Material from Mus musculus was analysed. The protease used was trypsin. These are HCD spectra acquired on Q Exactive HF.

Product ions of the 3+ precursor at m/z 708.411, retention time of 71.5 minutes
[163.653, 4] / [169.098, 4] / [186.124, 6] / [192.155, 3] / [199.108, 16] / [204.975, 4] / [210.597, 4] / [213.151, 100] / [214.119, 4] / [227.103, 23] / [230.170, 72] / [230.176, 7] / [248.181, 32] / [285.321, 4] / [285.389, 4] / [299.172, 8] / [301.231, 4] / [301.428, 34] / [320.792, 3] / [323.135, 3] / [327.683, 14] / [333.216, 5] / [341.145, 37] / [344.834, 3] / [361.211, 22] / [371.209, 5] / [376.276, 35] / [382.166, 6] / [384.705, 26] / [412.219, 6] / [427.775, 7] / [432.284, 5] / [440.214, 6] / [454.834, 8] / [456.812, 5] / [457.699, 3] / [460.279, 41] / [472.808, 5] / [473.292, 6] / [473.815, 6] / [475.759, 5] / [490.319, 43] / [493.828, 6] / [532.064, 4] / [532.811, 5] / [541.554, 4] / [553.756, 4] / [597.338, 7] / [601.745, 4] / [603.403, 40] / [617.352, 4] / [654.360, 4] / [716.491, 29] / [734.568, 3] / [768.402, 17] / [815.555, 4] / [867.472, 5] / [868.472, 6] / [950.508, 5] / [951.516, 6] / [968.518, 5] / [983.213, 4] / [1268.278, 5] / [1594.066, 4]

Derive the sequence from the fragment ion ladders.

The precursor sits at m/z 708.411 with charge 3+, so the neutral mass is 2122.211 Da.

The y ions, taken from the C-terminus, build up from water plus a proton (19.018):
y1 376.276: +357.258 = K(+229.16)
y2 490.319: +114.043 = N
y3 603.403: +113.084 = L/I
y4 716.491: +113.088 = L/I
y5 815.555: +99.064 = V
End of the y ladder to MH+: 1307.66 = a stretch that the mass alone does not identify

In the b series, reading runs from the N-terminus and begins at a proton (1.007):
b1 361.211: +360.204 = M with the terminal +229.16
b2 460.279: +99.068 = V
b3 597.338: +137.059 = H
b4 654.360: +57.022 = G
b5 768.402: +114.042 = N
b6 867.472: +99.070 = V
b7 968.518: +101.046 = T

The complement of y 815.555 lies 340.15 from b 968.518: a stretch that the mass alone does not identify

From these steps alone: (tmt)-MVHGNVT(340.15 Da)VLLNK(tmt). Each L may be isoleucine.

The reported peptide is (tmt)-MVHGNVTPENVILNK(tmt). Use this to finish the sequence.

Gap 340.15 -> PEN (340.138)
Total: 2122.197 Da calculated, 2122.211 Da from the precursor.

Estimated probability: 99%
Assigned peaks: 376.276 = y1; 490.319 = y2; 603.403 = y3; 716.491 = y4; 815.555 = y5; 361.211 = b1; 460.279 = b2; 597.338 = b3; 299.172 = b3^2+; 654.360 = b4; 327.683 = b4^2+; 768.402 = b5; 384.705 = b5^2+; 867.472 = b6; 968.518 = b7; 473.292 = y2-NH3; 950.508 = b7-H2O; 475.759 = b7-H2O^2+; 333.216 = a1; 432.284 = a2; 186.124 = internal NV-CO; 199.108 = internal TP; 214.119 = internal NV; 227.103 = internal PE; 323.135 = internal PEN-H2O; 341.145 = internal PEN; 412.219 = internal NVTP; 440.214 = internal PENV; 230.170 = intact tag; 951.516 = b7-H2O iso1